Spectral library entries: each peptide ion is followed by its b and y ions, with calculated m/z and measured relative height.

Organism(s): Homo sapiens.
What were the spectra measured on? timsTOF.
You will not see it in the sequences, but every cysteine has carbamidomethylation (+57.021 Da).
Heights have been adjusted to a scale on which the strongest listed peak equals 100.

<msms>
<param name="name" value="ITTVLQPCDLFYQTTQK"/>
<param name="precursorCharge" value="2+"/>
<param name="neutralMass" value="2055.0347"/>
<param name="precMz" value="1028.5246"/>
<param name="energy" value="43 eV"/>
<m_z>415.255 477.267 528.339 605.325 656.398 768.389 915.457 1028.508 1028.541 1143.568 1400.651 1528.710 1641.794</m_z>
<intensity>72 83 63 48 47 75 38 63 92 28 100 37 37</intensity>
<assignment>"b(4)+" "y(4)+" "b(5)+" "y(5)+" "b(6)+" "y(6)+" "y(7)+" "b(9)+" "y(8)+" "y(9)+" "y(11)+" "y(12)+" "y(13)+"</assignment>
</msms>

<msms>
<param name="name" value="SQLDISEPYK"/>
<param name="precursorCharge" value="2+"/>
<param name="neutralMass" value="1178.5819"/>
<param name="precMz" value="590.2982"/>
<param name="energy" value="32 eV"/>
<m_z>407.229 444.209 536.271 557.293 623.304 736.388 773.368 851.415 964.499</m_z>
<intensity>73 71 52 40 100 25 18 24 71</intensity>
<assignment>"y(3)+" "b(4)+" "y(4)+" "b(5)+" "y(5)+" "y(6)+" "b(7)+" "y(7)+" "y(8)+"</assignment>
</msms>

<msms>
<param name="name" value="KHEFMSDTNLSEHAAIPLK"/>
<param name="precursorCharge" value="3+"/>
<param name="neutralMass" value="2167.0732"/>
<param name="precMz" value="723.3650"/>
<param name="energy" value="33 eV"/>
<m_z>266.161 357.250 375.237 395.204 470.334 483.274 539.816 542.272 545.735 596.838 602.277 612.408 645.793 647.362 673.313 704.875 748.391 749.467 760.345 778.844 813.911 814.362 849.881 875.372 878.509 887.446 906.423 951.967 954.949 965.541 976.419 1011.491 1020.496 1078.625 1090.462 1192.668 1203.546 1408.743</m_z>
<intensity>54 94 34 52 17 100 78 53 60 53 65 38 51 38 33 51 74 35 37 42 63 47 47 21 38 42 50 33 28 94 46 39 35 39 43 15 25 40</intensity>
<assignment>"b(2)+" "y(3)+" "y(7)++" "b(3)+" "y(4)+" "y(9)++" "y(10)++" "b(4)+" "b(9)++" "y(11)++" "b(10)++" "y(6)+" "b(11)++" "y(12)++" "b(5)+" "y(13)++" "y(14)++" "y(7)+" "b(6)+" "b(13)++" "y(15)++" "b(14)++" "b(15)++" "b(7)+" "y(8)+" "y(16)++" "b(16)++" "y(17)++" "b(17)++" "y(9)+" "b(8)+" "b(18)++" "y(18)++" "y(10)+" "b(9)+" "y(11)+" "b(10)+" "y(13)+"</assignment>
</msms>

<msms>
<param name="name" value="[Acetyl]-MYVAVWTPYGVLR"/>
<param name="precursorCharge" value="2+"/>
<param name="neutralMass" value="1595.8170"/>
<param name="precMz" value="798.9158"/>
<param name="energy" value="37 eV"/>
<m_z>337.122 436.190 507.227 606.296 607.356 704.409 792.375 805.457 991.536 1090.604 1161.641 1260.710</m_z>
<intensity>41 100 35 32 37 52 14 45 49 44 35 29</intensity>
<assignment>"b(2)+" "b(3)+" "b(4)+" "b(5)+" "y(5)+" "y(6)+" "b(6)+" "y(7)+" "y(8)+" "y(9)+" "y(10)+" "y(11)+"</assignment>
</msms>

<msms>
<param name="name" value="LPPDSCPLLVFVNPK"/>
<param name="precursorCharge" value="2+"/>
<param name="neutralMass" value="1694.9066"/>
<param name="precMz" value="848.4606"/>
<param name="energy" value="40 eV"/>
<m_z>211.144 358.208 423.224 510.256 604.345 670.286 703.414 993.507 1026.635 1186.665 1388.724 1485.777</m_z>
<intensity>60 62 52 67 51 71 53 100 64 46 34 72</intensity>
<assignment>"b(2)+" "y(3)+" "b(4)+" "b(5)+" "y(5)+" "b(6)+" "y(6)+" "b(9)+" "y(9)+" "y(10)+" "y(12)+" "y(13)+"</assignment>
</msms>

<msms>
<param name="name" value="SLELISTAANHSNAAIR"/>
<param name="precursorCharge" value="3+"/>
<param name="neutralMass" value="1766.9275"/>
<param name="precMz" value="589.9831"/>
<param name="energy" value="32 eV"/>
<m_z>288.203 330.166 359.240 384.709 430.277 441.731 443.250 477.249 512.768 544.320 556.334 563.292 606.808 631.352 643.366 663.350 705.355 719.892 768.411 784.413 882.454 953.491 1024.528 1125.576 1212.608</m_z>
<intensity>19 12 29 14 31 38 26 30 37 30 18 75 100 40 35 68 15 20 23 31 15 28 11 20 23</intensity>
<assignment>"y(2)+" "b(3)+" "y(3)+" "y(7)++" "y(4)+" "y(8)++" "b(4)+" "y(9)++" "y(10)++" "y(5)+" "b(5)+" "y(11)++" "y(12)++" "y(6)+" "b(6)+" "y(13)++" "b(14)++" "y(14)++" "y(7)+" "y(15)++" "y(8)+" "y(9)+" "y(10)+" "y(11)+" "y(12)+"</assignment>
</msms>

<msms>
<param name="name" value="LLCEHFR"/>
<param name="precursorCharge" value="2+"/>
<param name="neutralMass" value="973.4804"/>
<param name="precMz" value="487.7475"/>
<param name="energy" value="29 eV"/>
<m_z>322.187 387.206 459.246 516.249 588.289 653.308 748.320 800.376 861.404</m_z>
<intensity>8 12 17 7 8 7 100 4 18</intensity>
<assignment>"y(2)+" "b(3)+" "y(3)+" "b(4)+" "y(4)+" "b(5)+" "y(5)+" "b(6)+" "y(6)+"</assignment>
</msms>

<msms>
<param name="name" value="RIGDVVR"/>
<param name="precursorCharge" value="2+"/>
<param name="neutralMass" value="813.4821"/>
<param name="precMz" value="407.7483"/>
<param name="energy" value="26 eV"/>
<m_z>274.187 373.256 442.241 488.283 541.309 545.304 640.378 658.388</m_z>
<intensity>24 100 55 27 56 21 10 23</intensity>
<assignment>"y(2)+" "y(3)+" "b(4)+" "y(4)+" "b(5)+" "y(5)+" "b(6)+" "y(6)+"</assignment>
</msms>

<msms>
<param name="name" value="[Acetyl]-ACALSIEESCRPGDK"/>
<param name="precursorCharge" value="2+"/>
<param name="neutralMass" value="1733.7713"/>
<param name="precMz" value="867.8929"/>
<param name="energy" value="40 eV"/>
<m_z>274.086 545.239 572.315 732.346 819.378 948.420 1077.463 1190.547 1277.579 1319.572</m_z>
<intensity>97 35 36 37 100 86 52 35 48 71</intensity>
<assignment>"b(2)+" "b(5)+" "y(5)+" "y(6)+" "y(7)+" "y(8)+" "y(9)+" "y(10)+" "y(11)+" "b(11)+"</assignment>
</msms>

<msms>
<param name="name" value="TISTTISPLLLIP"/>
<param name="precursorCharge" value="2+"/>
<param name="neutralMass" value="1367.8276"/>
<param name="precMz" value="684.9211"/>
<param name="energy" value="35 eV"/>
<m_z>215.139 229.155 302.171 342.239 403.219 455.323 504.266 568.407 617.350 665.460 704.383 752.492 801.435 865.576 914.519 1027.603 1067.671 1140.688 1253.771</m_z>
<intensity>21 12 20 20 24 39 42 15 67 27 77 19 42 13 100 93 8 73 9</intensity>
<assignment>"b(2)+" "y(2)+" "b(3)+" "y(3)+" "b(4)+" "y(4)+" "b(5)+" "y(5)+" "b(6)+" "y(6)+" "b(7)+" "y(7)+" "b(8)+" "y(8)+" "b(9)+" "b(10)+" "y(10)+" "b(11)+" "b(12)+"</assignment>
</msms>

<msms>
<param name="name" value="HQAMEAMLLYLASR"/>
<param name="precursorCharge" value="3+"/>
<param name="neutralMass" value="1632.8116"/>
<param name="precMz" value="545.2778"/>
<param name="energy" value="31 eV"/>
<m_z>262.151 266.125 299.126 333.188 334.645 337.162 361.713 400.165 446.272 456.707 468.202 597.245 609.336 668.282 722.420 799.323 835.504 912.407 966.544 1025.491 1037.581 1188.554</m_z>
<intensity>12 11 13 31 12 9 14 15 49 15 11 12 63 12 37 100 5 15 8 6 11 4</intensity>
<assignment>"y(2)+" "b(2)+" "b(5)++" "y(3)+" "b(6)++" "b(3)+" "y(6)++" "b(7)++" "y(4)+" "b(8)++" "b(4)+" "b(5)+" "y(5)+" "b(6)+" "y(6)+" "b(7)+" "y(7)+" "b(8)+" "y(8)+" "b(9)+" "y(9)+" "b(10)+"</assignment>
</msms>